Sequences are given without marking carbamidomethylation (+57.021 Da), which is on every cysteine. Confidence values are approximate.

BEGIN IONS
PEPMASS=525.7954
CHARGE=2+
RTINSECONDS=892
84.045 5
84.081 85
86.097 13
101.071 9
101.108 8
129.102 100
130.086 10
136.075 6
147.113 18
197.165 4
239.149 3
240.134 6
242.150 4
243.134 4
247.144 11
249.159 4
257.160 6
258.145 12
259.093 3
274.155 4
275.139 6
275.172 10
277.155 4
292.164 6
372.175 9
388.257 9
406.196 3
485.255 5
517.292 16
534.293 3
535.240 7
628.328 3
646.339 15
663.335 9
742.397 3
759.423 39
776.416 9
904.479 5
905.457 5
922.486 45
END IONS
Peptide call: KYLEELQK
Confidence: confident
Competing matches: none
Mods: none | Formula: C48H79N11O15 | Calculated mass: 1049.5757 Da | Matched intensity: 95% | Bonds covered: 7 of 7 | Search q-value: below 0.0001 | Source protein: Ribosomal protein L15 (SMACR_02458, A0A8S8ZS62) | Species: Sordaria macrospora | Neutral mass: 1049.576 Da | Peptide ends: one end was not made by the enzyme | Residues whose order the peaks leave open: none
Peak assignments:
mz,ion
147.113,y1
275.172,y2
388.257,y3
517.292,y4
646.339,y5
759.423,y6
922.486,y7
292.164,b2
534.293,b4
663.335,b5
776.416,b6
904.479,b7
129.102,y1-H2O
130.086,y1-NH3
257.160,y2-H2O
258.145,y2-NH3
628.328,y5-H2O
742.397,y6-NH3
905.457,y7-NH3
274.155,b2-H2O
275.139,b2-NH3
101.108,a1
242.150,int LQ
243.134,int LE
249.159,int YL-CO
259.093,int EE
277.155,int YL
372.175,int LEE
406.196,int YLE
535.240,int YLEE
84.045,E-H2O immonium
84.081,K-NH3 immonium
86.097,L/I immonium
101.071,Q immonium
136.075,Y immonium

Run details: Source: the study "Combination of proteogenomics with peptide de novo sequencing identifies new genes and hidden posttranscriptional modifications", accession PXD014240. This one is from Sordaria macrospora. Sample details: strain: R19027 (wild type); genotype: wild type; genome: PRJNA391581; material: mycelium; time: 7 days; medium: BMM liquid medium; method: trypsin digestion, pH 8. The proteins underwent trypsin digestion.